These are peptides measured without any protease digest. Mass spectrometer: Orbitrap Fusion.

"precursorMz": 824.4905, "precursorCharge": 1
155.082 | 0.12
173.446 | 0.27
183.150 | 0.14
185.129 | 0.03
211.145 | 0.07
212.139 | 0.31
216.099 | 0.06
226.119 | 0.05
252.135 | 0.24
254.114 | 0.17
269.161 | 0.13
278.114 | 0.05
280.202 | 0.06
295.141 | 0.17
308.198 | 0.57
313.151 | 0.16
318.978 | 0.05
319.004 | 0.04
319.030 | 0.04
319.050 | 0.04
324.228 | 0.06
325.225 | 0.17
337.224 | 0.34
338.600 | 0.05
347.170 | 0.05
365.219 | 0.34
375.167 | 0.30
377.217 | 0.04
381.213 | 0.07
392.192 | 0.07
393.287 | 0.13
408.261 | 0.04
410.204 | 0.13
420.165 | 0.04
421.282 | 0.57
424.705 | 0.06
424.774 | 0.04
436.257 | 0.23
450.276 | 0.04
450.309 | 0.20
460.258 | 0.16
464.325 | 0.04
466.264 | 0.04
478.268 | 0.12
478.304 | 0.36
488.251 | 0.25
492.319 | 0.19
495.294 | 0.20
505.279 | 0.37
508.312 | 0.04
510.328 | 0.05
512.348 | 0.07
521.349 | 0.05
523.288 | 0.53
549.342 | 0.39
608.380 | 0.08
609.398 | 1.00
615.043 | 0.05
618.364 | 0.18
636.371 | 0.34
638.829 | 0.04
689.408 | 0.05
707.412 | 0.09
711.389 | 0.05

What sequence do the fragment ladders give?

For the precursor at m/z 824.4905 in charge state 1+, the neutral mass is 823.483 Da.

b series | from N-terminus | start H+ (1.007):
b ion 216.099: +215.092 = possibly N + T, or Q + S (order not shown)
b ion 313.151: +97.052 = P
b ion 410.204: +97.053 = P
b ion 523.288: +113.084 = L/I
b ion 636.371: +113.083 = L/I
b ion 707.412: +71.041 = A
Gap from the last b ion to MH+ - H2O: 99.07 = V

Reading, N- to C-terminus: <gap 215.092>PPLLAV (unresolved stretches are given as masses). Each L may be isoleucine.

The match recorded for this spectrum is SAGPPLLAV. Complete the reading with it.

Gap 215.092 -> SAG (215.091)
Its calculated mass is 823.480 Da, and the precursor gives 823.483.

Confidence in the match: 0.99
Labelled peaks: {"y6": 609.40, "internal-PPL": 308.20, "internal-PPLL": 421.28, "b6": 523.29, "b6-H2O": 505.28, "b7": 636.37, "internal-GPPL": 365.22, "internal-GPP": 252.14, "a6": 495.29, "internal-PPLLA": 492.32, "b7-H2O": 618.36, "b4-H2O": 295.14, "b4": 313.15, "b5": 410.20, "b8": 707.41, "a7": 608.38, "b5-H2O": 392.19, "y5": 512.35, "b3": 216.10, "internal-PLL": 324.23, "internal-AGP": 226.12, "b8-H2O": 689.41}